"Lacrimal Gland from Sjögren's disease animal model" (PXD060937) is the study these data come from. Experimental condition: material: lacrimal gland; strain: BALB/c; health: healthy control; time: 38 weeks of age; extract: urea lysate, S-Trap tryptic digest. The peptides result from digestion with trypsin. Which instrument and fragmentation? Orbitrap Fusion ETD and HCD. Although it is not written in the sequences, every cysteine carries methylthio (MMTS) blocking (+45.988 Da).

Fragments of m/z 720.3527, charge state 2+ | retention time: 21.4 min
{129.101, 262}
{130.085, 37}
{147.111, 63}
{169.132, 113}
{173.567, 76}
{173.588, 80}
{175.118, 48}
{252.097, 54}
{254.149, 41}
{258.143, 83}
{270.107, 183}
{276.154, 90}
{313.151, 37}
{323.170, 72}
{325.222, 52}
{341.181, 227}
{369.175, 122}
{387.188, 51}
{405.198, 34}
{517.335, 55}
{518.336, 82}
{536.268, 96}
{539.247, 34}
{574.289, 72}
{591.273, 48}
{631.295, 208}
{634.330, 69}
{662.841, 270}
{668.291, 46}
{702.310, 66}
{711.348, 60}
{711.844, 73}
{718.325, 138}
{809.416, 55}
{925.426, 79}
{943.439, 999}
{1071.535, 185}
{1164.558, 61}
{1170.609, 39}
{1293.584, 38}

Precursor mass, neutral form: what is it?
1438.691 Da, which is the difference m/z − 1.00728 multiplied by 2.

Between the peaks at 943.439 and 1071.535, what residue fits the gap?
The separation is 128.096, consistent with lysine (K) at residue mass 128.095.

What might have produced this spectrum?
DGPVKPQSPEEEK
Assignment confidence: 99%
Other contenders: none close

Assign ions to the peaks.
129.101: y1-H2O | 130.085: y1-NH3 | 147.111: y1 | 252.097: b3-H2O | 254.149: int(GPV) | 258.143: y2-H2O | 270.107: b3 | 276.154: y2 | 313.151: int(PQS) | 325.222: int(PVK) | 341.181: a4 | 369.175: b4 | 387.188: y3-H2O | 405.198: y3 | 536.268: y9(2+) | 539.247: int(PQSPE) | 631.295: y5 | 634.330: y11(2+) | 662.841: y12(2+) | 668.291: int(PQSPEE) | 711.348: precursor-H2O(2+) | 711.844: precursor-NH3(2+) | 718.325: y6 | 809.416: b8 | 925.426: y8-H2O | 943.439: y8 | 1071.535: y9 | 1164.558: b11 | 1170.609: y10 | 1293.584: b12

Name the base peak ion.
It is y8 at m/z 943.439: the last 8 residues (PQSPEEEK), charge 1+.

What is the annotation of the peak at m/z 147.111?
The peak at m/z 147.111 is assigned to y1, which represents the last residue (K), charge 1+.

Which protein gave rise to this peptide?
Zinc transporter SLC39A7 (Slc39a7, Q31125), residues 305 to 317.